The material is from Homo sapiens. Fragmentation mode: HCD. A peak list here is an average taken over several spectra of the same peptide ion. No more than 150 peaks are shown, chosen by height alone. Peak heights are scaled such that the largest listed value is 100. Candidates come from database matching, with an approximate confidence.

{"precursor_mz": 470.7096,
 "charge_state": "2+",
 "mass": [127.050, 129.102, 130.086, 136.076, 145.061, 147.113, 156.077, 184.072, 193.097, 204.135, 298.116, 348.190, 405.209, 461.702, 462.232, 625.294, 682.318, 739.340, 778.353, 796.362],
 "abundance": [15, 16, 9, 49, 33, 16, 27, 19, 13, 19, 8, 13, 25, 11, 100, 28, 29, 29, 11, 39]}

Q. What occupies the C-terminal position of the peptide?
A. The residue is lysine (K).

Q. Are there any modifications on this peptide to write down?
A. No, none.

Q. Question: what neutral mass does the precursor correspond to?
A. 939.405 Da, found by subtracting 1.00728 from the m/z and multiplying the difference by 2.

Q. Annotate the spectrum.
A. y1 +K at 147.11, y2 +G at 204.14, y4 +GS at 348.19, y5 +G at 405.21, y6 +G at 462.23, y7 +Y at 625.29, y8 +G at 682.32, y9 +G at 739.34, y10 +G at 796.36, b2 +GS at 145.06, y1-18 at 129.10, y1-17 at 130.09, y10-18 at 778.35, b2-18 at 127.05, b3-18 at 184.07, b5-18 at 298.12, precursor-18^2+ at 461.70, immonium Y at 136.08

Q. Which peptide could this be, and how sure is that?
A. {"GSGGGYGGGSGK": 0.99}

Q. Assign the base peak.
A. The peak at m/z 462.232 belongs to y6, i.e. the last 6 residues (GGGSGK), charge 1+.